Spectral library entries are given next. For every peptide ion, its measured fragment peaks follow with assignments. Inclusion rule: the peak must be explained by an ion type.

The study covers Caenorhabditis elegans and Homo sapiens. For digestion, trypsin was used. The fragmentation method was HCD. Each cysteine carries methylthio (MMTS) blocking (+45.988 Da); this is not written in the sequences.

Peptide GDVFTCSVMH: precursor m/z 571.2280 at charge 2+
  m/z=110.072, I=241 imm. H
  m/z=120.081, I=522 imm. F
  m/z=145.061, I=56 a2
  m/z=156.077, I=999 y1
  m/z=173.056, I=122 b2
  m/z=187.107, I=63 internal SV
  m/z=219.149, I=136 internal VF-28
  m/z=221.128, I=66 internal FT-28
  m/z=231.112, I=29 internal FT-18
  m/z=244.130, I=95 a3
  m/z=247.143, I=54 internal VF
  m/z=249.123, I=79 internal FT
  m/z=269.107, I=116 y2-18
  m/z=272.124, I=284 b3
  m/z=287.117, I=552 y2
  m/z=320.073, I=62 internal TCS-18
  m/z=338.083, I=49 internal TCS
  m/z=386.185, I=57 y3
  m/z=426.665, I=51 y7-18^2+
  m/z=437.152, I=61 internal TCSV
  m/z=473.218, I=120 y4
  m/z=622.214, I=206 y5
  m/z=723.262, I=326 y6
  m/z=852.318, I=92 y7-18
  m/z=870.330, I=214 y7
ID confidence: 0.99